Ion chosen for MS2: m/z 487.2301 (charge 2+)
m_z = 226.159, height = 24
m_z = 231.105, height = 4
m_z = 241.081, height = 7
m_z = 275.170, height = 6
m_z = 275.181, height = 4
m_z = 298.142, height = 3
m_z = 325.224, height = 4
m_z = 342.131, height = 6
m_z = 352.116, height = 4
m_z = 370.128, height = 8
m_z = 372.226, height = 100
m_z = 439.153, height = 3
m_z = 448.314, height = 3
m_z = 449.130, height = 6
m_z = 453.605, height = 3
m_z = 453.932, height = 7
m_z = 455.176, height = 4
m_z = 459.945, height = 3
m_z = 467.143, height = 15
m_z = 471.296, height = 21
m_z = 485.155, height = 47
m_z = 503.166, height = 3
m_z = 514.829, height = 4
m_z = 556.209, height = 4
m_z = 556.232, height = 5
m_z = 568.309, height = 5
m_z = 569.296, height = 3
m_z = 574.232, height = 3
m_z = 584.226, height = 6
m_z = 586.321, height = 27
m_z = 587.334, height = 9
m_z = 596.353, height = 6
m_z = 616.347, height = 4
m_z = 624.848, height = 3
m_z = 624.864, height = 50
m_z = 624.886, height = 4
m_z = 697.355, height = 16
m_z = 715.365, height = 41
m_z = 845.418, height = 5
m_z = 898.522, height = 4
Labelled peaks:
| m/z | ion |
|---|---|
| 275.170 | y2 |
| 372.226 | y3 |
| 471.296 | y4 |
| 586.321 | y5 |
| 715.365 | y6 |
| 503.166 | b4 |
| 568.309 | y5-H2O |
| 569.296 | y5-NH3 |
| 697.355 | y6-H2O |
| 241.081 | b2-H2O |
| 370.128 | b3-H2O |
| 485.155 | b4-H2O |
| 584.226 | b5-H2O |
| 325.224 | int(VPK) |
Assignment: EEEDVPKQ 99%
Modified residues: none
Formula: C40H64N10O18
Mass error: +5.8 ppm
Intensity explained: 61%
Species: Mus musculus

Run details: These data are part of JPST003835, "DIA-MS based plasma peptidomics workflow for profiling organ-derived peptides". The sample is from Mus musculus. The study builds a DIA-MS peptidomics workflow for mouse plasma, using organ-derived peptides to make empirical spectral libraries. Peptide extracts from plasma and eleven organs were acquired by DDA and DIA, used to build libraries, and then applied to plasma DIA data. Conditions of this sample: material: liver; extract: endogenous peptide extract. Measurement was carried out with no protease digestion. Which instrument? timsTOF HT.